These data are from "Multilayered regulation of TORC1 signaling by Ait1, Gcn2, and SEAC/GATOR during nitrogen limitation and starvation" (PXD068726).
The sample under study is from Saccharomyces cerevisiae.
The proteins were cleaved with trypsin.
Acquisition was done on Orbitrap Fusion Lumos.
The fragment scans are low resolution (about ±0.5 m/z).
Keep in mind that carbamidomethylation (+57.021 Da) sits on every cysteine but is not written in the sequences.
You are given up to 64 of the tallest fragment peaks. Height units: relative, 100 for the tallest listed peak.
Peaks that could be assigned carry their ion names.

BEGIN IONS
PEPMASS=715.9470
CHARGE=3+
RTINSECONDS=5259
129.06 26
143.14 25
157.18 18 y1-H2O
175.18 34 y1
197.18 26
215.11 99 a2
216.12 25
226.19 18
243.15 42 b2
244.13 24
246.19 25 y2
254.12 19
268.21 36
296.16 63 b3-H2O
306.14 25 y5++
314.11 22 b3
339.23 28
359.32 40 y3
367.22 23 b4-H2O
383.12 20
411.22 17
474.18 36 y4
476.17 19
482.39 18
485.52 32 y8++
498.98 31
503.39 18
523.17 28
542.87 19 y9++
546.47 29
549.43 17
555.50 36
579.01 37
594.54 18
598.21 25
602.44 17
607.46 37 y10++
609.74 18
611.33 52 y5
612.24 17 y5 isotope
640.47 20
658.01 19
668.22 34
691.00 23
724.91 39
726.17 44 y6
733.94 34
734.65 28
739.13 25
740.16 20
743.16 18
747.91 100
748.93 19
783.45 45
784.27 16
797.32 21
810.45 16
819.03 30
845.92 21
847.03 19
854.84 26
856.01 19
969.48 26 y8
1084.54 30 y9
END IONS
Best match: ELAAVS[Phospho]S[Phospho]DEDNEDHDIAR (confidence 99%)
Mods: phosphorylation on S6 and phosphorylation on S7; Formula: C79H126N24O42P2; Theoretical neutral mass: 2144.7937 Da; Error: +11.9 ppm; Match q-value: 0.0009; Source protein: U3 small nucleolar RNA-associated protein 14 (UTP14, Q04500); Neutral mass: 2144.819 Da; Order not shown by the fragments: E1-L2, A4-D8, N11-E12